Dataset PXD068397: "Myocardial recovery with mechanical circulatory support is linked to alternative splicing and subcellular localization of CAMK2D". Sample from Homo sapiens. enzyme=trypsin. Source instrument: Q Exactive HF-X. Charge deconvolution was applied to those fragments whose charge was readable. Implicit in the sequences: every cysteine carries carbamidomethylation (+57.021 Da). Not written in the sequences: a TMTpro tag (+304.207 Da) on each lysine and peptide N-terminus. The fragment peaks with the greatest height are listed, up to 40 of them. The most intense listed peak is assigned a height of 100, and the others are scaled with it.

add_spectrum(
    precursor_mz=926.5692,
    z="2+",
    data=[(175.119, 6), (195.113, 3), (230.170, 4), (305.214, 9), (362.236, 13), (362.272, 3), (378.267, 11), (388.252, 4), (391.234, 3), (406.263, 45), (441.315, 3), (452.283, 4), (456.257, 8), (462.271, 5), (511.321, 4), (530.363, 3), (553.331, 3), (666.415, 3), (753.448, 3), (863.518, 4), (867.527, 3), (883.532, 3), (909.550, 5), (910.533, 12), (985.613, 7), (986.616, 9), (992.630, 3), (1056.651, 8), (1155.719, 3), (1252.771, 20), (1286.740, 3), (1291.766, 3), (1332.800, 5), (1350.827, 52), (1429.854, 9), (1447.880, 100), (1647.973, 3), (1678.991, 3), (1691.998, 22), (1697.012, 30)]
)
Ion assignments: y1 +R (175.119); y4 +PPS (456.257); y6 +PK (985.613); y7 +A (1056.651); y8 +V (1155.719); y9 +P (1252.771); b1 +T (406.263); b6 (867.527); y10-NH3 (1332.800); y10-H2O++ (666.415); y11-NH3 (1429.854); a1 (378.267); PPPV internal (391.234); PPPVA internal (462.271); intact tag (305.214)
Leading candidate: TPPPVAPKPPSR
Certainty: secure, 99%
Mods: only the fixed ones
Calculated monoisotopic mass: 1851.1227 Da
Mass error: +0.6 ppm
Matched intensity: 32%
Backbone bonds with an ion: 7 of 11
Organism: Homo sapiens
Observed mass: 1851.124 Da
Residues whose order the peaks leave open: P7-K8, P9-S11